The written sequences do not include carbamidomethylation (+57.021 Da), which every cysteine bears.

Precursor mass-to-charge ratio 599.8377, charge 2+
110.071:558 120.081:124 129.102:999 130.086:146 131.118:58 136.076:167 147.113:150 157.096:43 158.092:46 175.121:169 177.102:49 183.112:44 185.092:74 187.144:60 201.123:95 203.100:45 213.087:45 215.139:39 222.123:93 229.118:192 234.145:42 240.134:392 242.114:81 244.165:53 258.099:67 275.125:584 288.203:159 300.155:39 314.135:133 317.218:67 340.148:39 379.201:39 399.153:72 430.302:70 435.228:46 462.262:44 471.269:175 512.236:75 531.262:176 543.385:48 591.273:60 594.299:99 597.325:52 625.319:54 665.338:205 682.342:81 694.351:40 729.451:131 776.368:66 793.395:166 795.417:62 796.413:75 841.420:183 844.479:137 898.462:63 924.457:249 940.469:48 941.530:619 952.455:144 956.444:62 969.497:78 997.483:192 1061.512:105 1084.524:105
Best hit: EKPDGELLGIK, very high
Chemical formula: C53H91N13O18
Theoretical neutral mass: 1197.6605 Da
Precursor mass error: +0.3 ppm
Share of listed intensity explained: 37%
Cleavages seen: 7 of 10
Source protein: Treacle protein (Tcof1, O08784)
Residues: 1250-1260
Organism: Mus musculus
Observed mass: 1197.661 Da
Fragment ions: y1-H2O 129.102, y1-NH3 130.086, y1 147.113, b2-H2O 240.134, GEL internal 300.155, y3 317.218, PDGE internal 399.153, y4 430.302, y9-H2O²⁺ 462.262, y9²⁺ 471.269, PDGEL internal 512.236, y5 543.385, PDGELL internal 625.319, y7 729.451, y8 844.479, y9 941.530
Probable co-eluting peptide: TTGFQATNFGR/2 at m/z 600.29, with y5 594.299, y6 665.338, y7 793.395, y8 940.469, y9 997.483

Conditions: Sample: Mus musculus. Proteolysis: trypsin. The fragmentation method was HCD, and the measurements were made on Orbitrap Exploris 480.